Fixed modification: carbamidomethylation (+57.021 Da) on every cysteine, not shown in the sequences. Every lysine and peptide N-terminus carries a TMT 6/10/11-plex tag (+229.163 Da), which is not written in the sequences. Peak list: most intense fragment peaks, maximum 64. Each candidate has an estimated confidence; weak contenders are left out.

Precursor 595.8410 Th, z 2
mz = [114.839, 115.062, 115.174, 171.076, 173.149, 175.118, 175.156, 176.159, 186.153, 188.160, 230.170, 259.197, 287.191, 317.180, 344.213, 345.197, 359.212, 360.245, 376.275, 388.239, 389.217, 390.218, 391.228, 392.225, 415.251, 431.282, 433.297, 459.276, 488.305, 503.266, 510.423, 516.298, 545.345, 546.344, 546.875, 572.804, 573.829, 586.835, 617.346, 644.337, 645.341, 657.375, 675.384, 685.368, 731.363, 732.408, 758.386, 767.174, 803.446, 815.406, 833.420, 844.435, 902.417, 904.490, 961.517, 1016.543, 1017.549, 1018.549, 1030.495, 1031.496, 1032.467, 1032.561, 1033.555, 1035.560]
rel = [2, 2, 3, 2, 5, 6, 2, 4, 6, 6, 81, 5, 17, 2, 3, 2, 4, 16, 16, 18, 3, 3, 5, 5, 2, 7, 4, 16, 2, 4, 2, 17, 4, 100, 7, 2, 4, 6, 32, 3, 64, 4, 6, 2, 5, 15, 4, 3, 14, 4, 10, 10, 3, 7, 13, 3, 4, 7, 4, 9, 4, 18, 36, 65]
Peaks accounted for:
- 175.118: y1 +R
- 732.408: y7
- 803.446: y8 +A
- 388.239: b2 +AS
- 459.276: b3 +A
- 617.346: b5 +AS
- 360.245: a2
- 431.282: a3
- 586.835: prec-H2O²⁺
- 230.170: intact tag
Candidates, best first:
1. ASAASRGSVR, 60%
2. anything else, 40%
Measured neutral mass: 1189.667 Da

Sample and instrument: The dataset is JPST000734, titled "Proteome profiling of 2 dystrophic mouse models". The specimen is from Mus musculus. Muscle cryosections lysed in SDS, filter-aided digestion with trypsin, TMT10plex labelling, IPG-IEF pH 3.7-4.9 peptide fractionation; nanoLC C18 with DMSO/formic acid gradient, Q Exactive data-dependent top-5 HCD. Protease for the digest: trypsin. Setup: Q Exactive, HCD.